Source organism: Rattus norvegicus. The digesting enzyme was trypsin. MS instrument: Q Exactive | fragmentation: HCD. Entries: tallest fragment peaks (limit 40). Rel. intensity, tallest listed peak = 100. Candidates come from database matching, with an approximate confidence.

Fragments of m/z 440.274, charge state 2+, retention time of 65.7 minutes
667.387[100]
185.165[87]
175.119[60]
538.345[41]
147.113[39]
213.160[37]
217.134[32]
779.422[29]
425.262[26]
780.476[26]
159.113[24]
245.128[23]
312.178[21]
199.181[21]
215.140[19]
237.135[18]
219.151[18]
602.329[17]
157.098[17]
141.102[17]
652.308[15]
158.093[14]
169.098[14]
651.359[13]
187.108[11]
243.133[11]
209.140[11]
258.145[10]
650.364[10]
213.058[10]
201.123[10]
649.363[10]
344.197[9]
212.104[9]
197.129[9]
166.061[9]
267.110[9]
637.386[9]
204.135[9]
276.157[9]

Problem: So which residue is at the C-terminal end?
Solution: The residue is arginine (R).

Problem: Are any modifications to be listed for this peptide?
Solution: No modifications to list.

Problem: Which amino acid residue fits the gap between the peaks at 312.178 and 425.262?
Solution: Gap of 113.084 observed, consistent with residue mass 113.084 for leucine or isoleucine (L/I).

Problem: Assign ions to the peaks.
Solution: [(175.119, "y(1)"), (312.178, "y(2)"), (425.262, "y(3)"), (538.345, "y(4)"), (667.387, "y(5)"), (780.476, "y(6)"), (213.160, "b(2)"), (158.093, "y(1)-NH3"), (650.364, "y(5)-NH3"), (185.165, "a(2)"), (215.140, "internal-LE-CO"), (243.133, "internal-LE")]

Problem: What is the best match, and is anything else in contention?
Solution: VLEILHR
How sure: very high, 99%

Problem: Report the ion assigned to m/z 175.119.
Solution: m/z 175.119, ion y(1), the last residue (R), charge 1+.

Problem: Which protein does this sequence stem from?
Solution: Probable E3 ubiquitin-protein ligase HERC4 (Herc4, Q5PQN1), residues 596 to 602 (other genes whose proteins hold it: 1).

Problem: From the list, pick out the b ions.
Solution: b2.

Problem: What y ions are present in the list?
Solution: y1, y2, y3, y4, y5 and y6.